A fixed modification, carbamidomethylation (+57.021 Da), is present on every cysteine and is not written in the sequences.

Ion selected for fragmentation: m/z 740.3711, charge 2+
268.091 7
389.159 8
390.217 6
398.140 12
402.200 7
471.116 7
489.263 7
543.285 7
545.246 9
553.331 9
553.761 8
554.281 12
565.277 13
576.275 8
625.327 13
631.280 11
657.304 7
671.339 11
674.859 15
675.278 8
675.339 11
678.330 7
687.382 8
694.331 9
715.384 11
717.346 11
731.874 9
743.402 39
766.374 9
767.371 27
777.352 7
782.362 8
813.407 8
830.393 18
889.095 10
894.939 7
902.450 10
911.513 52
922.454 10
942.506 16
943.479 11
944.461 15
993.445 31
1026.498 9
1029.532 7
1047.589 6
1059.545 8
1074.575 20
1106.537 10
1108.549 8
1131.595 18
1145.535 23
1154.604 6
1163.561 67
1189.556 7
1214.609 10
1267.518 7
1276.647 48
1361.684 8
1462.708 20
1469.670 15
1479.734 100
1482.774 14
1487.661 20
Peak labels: {"1479.734": "precursor", "1163.561": "b(10)", "1276.647": "b(11)", "993.445": "b(8)", "1145.535": "b(10)-H2O", "830.393": "b(7)", "1106.537": "b(9)", "902.450": "y(8)", "1214.609": "y(11)"}
What it could be:
1. HQAQIDHYLGLAN (99%)
Mods: none | Formula: C65H98N20O20 | Matched intensity: 33% | Cleavages seen: 7 of 12 | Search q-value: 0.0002 | Protein: Reticulon-4 (RTN4, Q9NQC3) | Taxon: Homo sapiens | Termini: one end was not made by the enzyme | Residues whose order the peaks leave open: H1-Q2, A3-I5, D6-H7, A12-N13

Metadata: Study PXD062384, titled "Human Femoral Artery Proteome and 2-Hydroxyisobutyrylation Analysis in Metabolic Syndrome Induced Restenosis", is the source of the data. Organism of origin: Homo sapiens. Tissue ground in liquid nitrogen, lysed in Triton X-100 buffer with protease inhibitors, acetone precipitated, trypsin digested, reduced and alkylated, desalted on Strata X SPE; Khib peptide enrichment for the modification analysis; timsTOF Pro LC-MS/MS. The enzyme used for digestion was trypsin. The experiment used timsTOF Pro as its mass spectrometer. These are deconvoluted peaks, so an ion of higher charge, the precursor included, can appear at its 1+ m/z.